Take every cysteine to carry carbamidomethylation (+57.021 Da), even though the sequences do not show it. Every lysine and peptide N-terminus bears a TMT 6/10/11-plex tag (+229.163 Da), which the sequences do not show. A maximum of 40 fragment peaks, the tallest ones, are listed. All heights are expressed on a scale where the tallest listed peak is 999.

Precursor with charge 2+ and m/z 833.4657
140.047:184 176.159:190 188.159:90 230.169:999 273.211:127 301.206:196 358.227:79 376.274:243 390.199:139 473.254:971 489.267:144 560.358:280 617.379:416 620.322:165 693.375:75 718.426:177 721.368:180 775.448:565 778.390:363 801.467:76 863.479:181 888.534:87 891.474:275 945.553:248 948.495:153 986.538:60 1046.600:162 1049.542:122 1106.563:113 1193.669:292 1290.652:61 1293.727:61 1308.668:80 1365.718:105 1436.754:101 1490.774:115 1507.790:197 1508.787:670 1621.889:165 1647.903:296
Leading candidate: AGDFTGIGTGPSK
Confidence in the match: 99%
Theoretical neutral mass: 1664.9139 Da | Mass error: +1.7 ppm | Protein's organism: Nematostella vectensis | Precursor neutral mass: 1664.917 Da
Assignments: y1 +K at 376.274 | y3 +PS at 560.358 | y4 +G at 617.379 | y5 +T at 718.426 | y6 +G at 775.448 | y7 +I at 888.534 | y8 +G at 945.553 | y9 +T at 1046.600 | y10 +F at 1193.669 | y12 +GD at 1365.718 | b1 +A at 301.206 | b2 +G at 358.227 | b3 +D at 473.254 | b4 +F at 620.322 | b5 +T at 721.368 | b6 +G at 778.390 | b7 +I at 891.474 | b8 +G at 948.495 | b9 +T at 1049.542 | b10 +G at 1106.563 | b12 +PS at 1290.652 | a1 at 273.211 | a5 at 693.375 | a7 at 863.479 | whole tag at 230.169

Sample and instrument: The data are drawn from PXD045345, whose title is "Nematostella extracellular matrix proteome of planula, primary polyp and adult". Organism of origin: Nematostella vectensis. The sample: material: decellularized mesoglea (extracellular matrix). The enzyme used for digestion was trypsin. Spectra from Q Exactive.